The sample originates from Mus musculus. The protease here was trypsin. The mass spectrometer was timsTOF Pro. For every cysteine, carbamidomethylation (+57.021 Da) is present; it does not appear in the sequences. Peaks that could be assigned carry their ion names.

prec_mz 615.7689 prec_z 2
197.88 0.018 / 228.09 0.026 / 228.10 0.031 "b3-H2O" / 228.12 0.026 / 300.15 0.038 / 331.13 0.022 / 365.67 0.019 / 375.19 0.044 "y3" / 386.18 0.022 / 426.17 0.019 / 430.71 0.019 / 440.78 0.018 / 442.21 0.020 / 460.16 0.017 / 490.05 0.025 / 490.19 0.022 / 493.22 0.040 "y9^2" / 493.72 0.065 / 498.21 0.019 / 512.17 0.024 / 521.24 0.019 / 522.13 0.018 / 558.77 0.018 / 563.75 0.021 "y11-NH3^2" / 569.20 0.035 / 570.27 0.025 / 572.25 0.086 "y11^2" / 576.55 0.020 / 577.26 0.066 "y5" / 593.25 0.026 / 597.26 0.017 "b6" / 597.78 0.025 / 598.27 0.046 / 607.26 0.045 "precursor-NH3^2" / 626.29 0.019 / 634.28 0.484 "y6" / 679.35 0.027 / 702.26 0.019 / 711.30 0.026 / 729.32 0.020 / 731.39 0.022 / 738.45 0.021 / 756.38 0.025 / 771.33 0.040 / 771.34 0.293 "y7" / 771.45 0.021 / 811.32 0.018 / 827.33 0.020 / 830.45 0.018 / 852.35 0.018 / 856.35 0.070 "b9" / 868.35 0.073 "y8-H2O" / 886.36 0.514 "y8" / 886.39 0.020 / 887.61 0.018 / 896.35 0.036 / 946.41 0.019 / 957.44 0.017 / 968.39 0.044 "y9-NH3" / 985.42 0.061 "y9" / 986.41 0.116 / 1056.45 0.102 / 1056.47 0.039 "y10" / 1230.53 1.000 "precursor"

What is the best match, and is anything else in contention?
1. SSAVDHGSDEAR (99%)